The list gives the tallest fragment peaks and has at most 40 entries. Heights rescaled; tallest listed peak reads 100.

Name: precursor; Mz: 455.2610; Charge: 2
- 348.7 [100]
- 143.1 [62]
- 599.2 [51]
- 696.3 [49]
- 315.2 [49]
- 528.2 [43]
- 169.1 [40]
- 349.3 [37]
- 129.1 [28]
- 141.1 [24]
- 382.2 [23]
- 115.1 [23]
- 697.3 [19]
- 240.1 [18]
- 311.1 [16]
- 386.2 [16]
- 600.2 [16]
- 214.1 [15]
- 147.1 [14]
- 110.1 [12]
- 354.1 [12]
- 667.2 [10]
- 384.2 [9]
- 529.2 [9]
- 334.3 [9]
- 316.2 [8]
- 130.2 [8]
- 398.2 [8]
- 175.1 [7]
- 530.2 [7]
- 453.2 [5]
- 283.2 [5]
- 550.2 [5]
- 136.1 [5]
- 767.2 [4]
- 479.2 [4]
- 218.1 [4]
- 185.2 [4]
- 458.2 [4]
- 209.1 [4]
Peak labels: y1 (147.1), y5 (599.2), y6 (696.3), y6^2+ (348.7), y7^2+ (398.2), b2 (214.1), b3 (311.1), y1-18 (129.1), a3 (283.2), y5 13C (600.2), y6 13C (697.3)
Top hit: NVPPNIQK (prob. 98%)
Mods: none; Theoretical neutral mass: 908.5080 Da; Precursor error: -0.6 ppm; Matched intensity: 41%; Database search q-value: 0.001; From protein: Histone-lysine N-methyltransferase NSD2 (NSD2, O96028); Location: 903-910; Taxon: Homo sapiens; Stretches of unproven order: P4-Q7

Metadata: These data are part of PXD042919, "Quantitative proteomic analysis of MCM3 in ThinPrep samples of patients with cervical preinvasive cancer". The sample material stems from Homo sapiens. Conditions of this sample: material: cervical cytology cells (ThinPrep liquid-based sample); method: Orbitrap Fusion Lumos, DDA. Digested with trypsin. Expect fragment mass errors of up to 0.5 m/z.